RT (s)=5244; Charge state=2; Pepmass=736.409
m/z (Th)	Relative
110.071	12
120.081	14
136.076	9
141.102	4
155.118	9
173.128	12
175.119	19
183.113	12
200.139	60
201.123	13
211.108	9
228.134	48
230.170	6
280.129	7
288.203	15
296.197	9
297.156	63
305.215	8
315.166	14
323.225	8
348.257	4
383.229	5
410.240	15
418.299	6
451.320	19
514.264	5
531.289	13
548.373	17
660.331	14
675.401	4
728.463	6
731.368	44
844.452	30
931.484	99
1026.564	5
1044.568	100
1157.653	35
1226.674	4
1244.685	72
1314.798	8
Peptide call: NLSILSLAENEIR
Reliability: 99%
Mods: none
Theoretical neutral mass: 1470.8042 Da
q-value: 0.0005
Protein match: Centrosomal protein of 97 kDa (Cep97, D4AC95)
Species: Rattus norvegicus
Measured neutral mass: 1470.803 Da
Order taken from the database: N1-L2, N10-E11
Peak annotations:
173.128,int. LS-CO
175.119,y_1
183.113,int. LS-H2O
200.139,a_2
201.123,int. LS
211.108,b_2-NH3
228.134,b_2
288.203,y_2
297.156,b_3-H2O
315.166,b_3
410.240,b_4-H2O
514.264,y_4-NH3
531.289,y_4
660.331,y_5
731.368,y_6
844.452,y_7
931.484,y_8
1026.564,y_9-H2O
1044.568,y_9
1157.653,y_10
1226.674,y_11-H2O
1244.685,y_11

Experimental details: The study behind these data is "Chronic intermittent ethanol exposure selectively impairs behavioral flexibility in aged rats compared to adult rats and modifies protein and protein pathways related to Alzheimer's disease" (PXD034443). Source organism: Rattus norvegicus. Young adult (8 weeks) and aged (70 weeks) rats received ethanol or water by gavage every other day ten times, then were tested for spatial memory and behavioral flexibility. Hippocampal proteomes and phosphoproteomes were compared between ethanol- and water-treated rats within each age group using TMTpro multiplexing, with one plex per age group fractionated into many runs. Sample details: material: hippocampus; time: young adult (8 weeks old at start); tmt mix: ethanol gavage and water gavage rats; fraction: 18. Cleavage enzyme: trypsin. Spectrometer: Q Exactive HF.